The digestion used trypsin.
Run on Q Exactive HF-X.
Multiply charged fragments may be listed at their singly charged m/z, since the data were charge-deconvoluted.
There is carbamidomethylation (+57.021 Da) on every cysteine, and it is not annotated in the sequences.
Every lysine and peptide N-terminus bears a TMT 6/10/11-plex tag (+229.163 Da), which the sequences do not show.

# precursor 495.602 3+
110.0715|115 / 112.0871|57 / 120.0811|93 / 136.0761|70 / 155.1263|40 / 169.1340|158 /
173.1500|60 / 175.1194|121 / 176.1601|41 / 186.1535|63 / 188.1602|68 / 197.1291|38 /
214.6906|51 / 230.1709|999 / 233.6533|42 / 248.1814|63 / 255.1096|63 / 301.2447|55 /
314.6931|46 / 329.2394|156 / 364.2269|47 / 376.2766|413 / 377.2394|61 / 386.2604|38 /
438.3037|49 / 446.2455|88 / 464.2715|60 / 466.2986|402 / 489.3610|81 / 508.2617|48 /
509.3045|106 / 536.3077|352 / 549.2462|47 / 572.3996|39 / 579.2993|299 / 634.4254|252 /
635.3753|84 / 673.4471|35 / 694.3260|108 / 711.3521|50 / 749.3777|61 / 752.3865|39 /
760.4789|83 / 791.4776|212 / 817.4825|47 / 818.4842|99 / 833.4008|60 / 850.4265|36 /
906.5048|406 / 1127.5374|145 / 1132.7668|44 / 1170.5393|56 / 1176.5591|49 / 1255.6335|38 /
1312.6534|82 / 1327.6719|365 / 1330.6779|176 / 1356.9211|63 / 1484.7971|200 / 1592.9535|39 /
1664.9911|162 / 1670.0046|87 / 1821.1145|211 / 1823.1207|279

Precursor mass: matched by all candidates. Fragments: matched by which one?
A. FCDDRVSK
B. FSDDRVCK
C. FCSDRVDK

It's B: FSDDRVCK. Matched b and y ions: 2 for A, 10 for B and 2 for C.

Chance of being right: 99%
Matched peaks: Imm-R-17 112.0871; Imm-F 120.0811; intact tag 230.1709; y1 376.2766; b1 377.2394; b2 464.2715; y2 536.3077; b3 579.2993; y3 635.3753; b4 694.3260; y4 791.4776; b5-17 833.4008; b5 850.4265; y5 906.5048; precursor 1484.7971